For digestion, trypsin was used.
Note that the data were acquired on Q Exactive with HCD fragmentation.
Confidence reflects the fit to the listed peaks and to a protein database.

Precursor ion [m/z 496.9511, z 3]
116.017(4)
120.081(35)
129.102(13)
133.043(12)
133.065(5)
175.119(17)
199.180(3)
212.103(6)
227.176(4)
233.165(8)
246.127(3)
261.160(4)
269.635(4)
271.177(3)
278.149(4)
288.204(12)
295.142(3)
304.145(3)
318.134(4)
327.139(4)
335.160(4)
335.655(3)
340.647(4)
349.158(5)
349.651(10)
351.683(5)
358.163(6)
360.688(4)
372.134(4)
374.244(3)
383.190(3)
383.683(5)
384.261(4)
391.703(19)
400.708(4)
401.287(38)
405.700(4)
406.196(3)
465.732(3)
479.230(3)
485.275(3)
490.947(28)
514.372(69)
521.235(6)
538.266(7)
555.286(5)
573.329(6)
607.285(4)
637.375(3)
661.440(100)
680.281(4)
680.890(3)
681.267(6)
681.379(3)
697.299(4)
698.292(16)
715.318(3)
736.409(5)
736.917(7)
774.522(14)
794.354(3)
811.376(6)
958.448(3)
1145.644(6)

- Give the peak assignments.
  175.119 (y(1)+ +R), 288.204 (y(2)+ +L), 401.287 (y(3)+ +L), 514.372 (y(4)+ +L), 661.440 (y(5)+ +F), 774.522 (y(6)+ +L), 1145.644 (y(9)+ +PNC(+57.02)), 573.329 (y(9)++), 637.375 (y(10)++ +K), 680.890 (y(11)++ +S), 555.286 (b(5)+), 278.149 (b(5)++), 715.318 (b(6)+ +C(+57.02)), 358.163 (b(6)++), 271.177 (y(2)-NH3+), 384.261 (y(3)-NH3+), 538.266 (b(5)-NH3+), 269.635 (b(5)-NH3++), 698.292 (b(6)-NH3+), 349.158 (b(6)-H2O++), 349.651 (b(6)-NH3++), 811.376 (b(7)-NH3+), 405.700 (b(7)-H2O++), 406.196 (b(7)-NH3++), 958.448 (b(8)-NH3+), 479.230 (b(8)-H2O++), 490.947 (prec-H2O+++), 199.180 (internal LL-CO), 212.103 (internal PN), 227.176 (internal LL), 233.165 (internal LF-CO), 261.160 (internal LF), 372.134 (internal PNC(+57.02)), 374.244 (internal LFL), 120.081 (F immonium), 133.043 (C(cam) immonium)

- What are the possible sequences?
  {"QSKPNC(+57.02)LFLLLR": 0.99}

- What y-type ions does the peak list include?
  y1, y2, y3, y4, y5, y6, y9, y10 and y11.